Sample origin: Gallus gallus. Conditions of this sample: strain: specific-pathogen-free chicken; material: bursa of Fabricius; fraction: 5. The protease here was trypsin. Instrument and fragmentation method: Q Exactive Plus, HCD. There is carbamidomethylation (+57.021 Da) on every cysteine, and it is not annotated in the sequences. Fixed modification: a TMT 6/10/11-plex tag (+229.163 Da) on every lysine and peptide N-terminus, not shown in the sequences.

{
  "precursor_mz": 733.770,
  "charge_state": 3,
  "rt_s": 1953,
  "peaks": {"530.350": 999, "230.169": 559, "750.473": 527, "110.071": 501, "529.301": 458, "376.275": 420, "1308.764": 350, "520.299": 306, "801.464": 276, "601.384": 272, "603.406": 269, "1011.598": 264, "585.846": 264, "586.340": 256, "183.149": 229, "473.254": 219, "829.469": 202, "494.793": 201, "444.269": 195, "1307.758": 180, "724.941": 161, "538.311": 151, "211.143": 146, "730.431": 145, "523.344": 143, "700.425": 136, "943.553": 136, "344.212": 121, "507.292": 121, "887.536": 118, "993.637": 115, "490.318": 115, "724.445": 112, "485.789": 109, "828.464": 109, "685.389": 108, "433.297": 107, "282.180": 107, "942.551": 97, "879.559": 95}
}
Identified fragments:
  110.071 H immonium
  183.149 LP-CO internal
  211.143 LP internal
  230.169 tag ion
  282.180 PIA internal
  376.275 y1
  433.297 y2
  444.269 b5(2+)
  485.789 b6-H2O(2+)
  490.318 b2
  494.793 b6(2+)
  529.301 b7-H2O(2+)
  530.350 y3
  538.311 b7(2+)
  585.846 b8-H2O(2+)
  601.384 y4
  603.406 b3
  730.431 y5
  750.473 b4
  801.464 y6
  887.536 b5
  1011.598 y8
Sequence: LFIFHTSLPIAEAPGK
Confidence: almost certain, 99%
Molecular formula: C100[13C]8H169N21[15N]2O25
Backbone bonds with an ion: 13 of 15
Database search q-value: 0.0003
Protein's organism: Gallus gallus
Neutral mass: 2198.288 Da
Order not fixed by the main ion series: L1-F2, P9-I10